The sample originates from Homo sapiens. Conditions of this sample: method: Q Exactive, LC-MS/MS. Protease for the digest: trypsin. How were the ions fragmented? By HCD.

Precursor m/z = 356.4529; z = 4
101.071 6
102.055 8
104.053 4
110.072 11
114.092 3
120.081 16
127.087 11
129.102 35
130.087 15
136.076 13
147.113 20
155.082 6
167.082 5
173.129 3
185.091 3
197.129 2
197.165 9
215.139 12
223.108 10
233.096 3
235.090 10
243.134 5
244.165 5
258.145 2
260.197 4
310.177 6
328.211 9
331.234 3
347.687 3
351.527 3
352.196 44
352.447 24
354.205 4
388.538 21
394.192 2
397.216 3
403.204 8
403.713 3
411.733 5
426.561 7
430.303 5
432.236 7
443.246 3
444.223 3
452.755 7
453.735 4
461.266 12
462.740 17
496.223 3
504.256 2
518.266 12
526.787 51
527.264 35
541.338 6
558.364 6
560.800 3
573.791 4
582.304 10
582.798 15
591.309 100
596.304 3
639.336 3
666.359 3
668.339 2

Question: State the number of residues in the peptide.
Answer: Length: 11 residues.

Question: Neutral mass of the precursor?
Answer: It is 1421.782 Da, since (m/z − 1.00728) × 4 gives that value.

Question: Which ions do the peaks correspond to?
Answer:
y1 +K 147.11
y5 666.36
y6(2+) +R 411.73
y7(2+) +V 461.27
y8(2+) +M 526.79
y8(3+) 351.53
y9(2+) +E 591.31
y10(3+) +I 432.24
y1-H2O 129.10
y1-NH3 130.09
y2-H2O 258.15
y7-NH3(2+) 452.76
y9-H2O(2+) 582.30
y9-NH3(2+) 582.80
y10-NH3(2+) 639.34
b3-NH3 354.21
p-NH3(4+) 352.20
int(IE-CO) 215.14
int(IE) 243.13
imm(E) 102.06
imm(M) 104.05
imm(Y) 136.08
p-NH3(4+) 13C 352.45

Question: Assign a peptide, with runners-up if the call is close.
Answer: KIEMVRAYREK - high

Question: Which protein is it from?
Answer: 14-3-3 protein gamma (YWHAG, P61981), residues 78 to 88.